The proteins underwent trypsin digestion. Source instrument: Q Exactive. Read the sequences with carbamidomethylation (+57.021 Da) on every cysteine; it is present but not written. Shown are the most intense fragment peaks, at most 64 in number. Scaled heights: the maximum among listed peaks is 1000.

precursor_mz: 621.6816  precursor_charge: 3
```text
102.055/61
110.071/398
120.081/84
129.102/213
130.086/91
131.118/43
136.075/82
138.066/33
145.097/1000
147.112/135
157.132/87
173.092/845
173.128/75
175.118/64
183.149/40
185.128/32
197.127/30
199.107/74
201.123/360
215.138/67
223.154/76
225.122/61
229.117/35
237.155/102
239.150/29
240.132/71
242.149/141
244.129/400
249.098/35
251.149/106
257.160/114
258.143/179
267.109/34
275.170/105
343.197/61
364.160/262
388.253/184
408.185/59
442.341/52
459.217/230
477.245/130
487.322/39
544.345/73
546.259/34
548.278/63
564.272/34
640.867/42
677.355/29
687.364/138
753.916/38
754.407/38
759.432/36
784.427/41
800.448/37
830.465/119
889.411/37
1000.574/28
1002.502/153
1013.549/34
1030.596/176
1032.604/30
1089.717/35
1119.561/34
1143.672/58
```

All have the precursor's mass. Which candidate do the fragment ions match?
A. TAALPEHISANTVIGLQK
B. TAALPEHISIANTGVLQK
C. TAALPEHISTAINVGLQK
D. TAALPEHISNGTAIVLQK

Chosen: B (TAALPEHISIANTGVLQK).

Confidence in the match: high, 99%
What each peak is: 102.055 imm(E); 110.071 imm(H); 129.102 y1-H2O; 130.086 y1-NH3; 145.097 a2; 147.112 y1; 157.132 int(AL-CO); 173.092 b2; 173.128 int(IS-CO); 185.128 int(AL); 201.123 int(IS); 223.154 int(HI-CO); 242.149 int(LQ); 244.129 b3; 249.098 int(EH-H2O); 251.149 int(HI); 257.160 y2-H2O; 258.143 y2-NH3; 267.109 int(EH); 275.170 y2; 364.160 int(PEH); 388.253 y3; 477.245 int(LPEH); 487.322 y4; 544.345 y5; 564.272 int(PEHIS); 640.867 y12(2+); 677.355 int(PEHISI); 753.916 y14(2+); 759.432 y7; 830.465 y8; 1013.549 y10-NH3; 1030.596 y10; 1143.672 y11